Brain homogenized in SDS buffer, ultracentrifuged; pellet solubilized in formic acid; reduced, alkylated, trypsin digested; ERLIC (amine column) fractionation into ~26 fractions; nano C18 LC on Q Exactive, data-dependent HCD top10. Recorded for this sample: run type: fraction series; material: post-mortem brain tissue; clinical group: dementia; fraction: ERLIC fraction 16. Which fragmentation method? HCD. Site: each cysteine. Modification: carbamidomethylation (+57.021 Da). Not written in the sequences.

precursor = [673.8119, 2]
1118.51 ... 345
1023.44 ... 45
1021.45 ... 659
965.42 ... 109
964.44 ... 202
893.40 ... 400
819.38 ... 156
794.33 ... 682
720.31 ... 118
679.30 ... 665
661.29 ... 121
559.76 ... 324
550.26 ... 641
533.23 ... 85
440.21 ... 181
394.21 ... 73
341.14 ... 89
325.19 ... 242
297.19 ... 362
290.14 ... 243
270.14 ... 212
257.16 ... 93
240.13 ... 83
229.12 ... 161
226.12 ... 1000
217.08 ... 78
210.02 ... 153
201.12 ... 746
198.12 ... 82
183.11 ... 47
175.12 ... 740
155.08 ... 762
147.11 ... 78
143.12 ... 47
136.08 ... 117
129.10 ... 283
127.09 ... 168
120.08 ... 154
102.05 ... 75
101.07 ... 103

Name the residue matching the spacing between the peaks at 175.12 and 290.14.
Taking the difference yields 115.02, in agreement with aspartate (D), residue mass 115.03.

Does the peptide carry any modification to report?
No.

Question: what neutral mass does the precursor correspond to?
That works out to 1345.609 Da: (m/z − 1.00728) × 2.

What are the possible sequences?
DLPGAVDEPYDR
Confidence: secure

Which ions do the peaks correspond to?
175.12 = y1, 290.14 = y2, 550.26 = y4, 679.30 = y5, 794.33 = y6, 893.40 = y7, 964.44 = y8, 1021.45 = y9, 1118.51 = y10, 559.76 = y10++, 229.12 = b2, 533.23 = y4-NH3, 661.29 = y5-H2O, 201.12 = a2, 127.09 = internal-PG-CO, 155.08 = internal-PG, 226.12 = internal-PGA, 325.19 = internal-PGAV, 440.21 = internal-PGAVD, 102.05 = immonium E, 136.08 = immonium Y

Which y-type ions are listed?
y1, y2, y4, y5, y6, y7, y8, y9 and y10.

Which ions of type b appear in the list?
b2.

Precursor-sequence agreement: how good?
-4.3 ppm, based on a calculated m/z of 673.8148.

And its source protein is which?
Kynurenine--oxoglutarate transaminase 1 (KYAT1, Q16773), residues 353 to 364.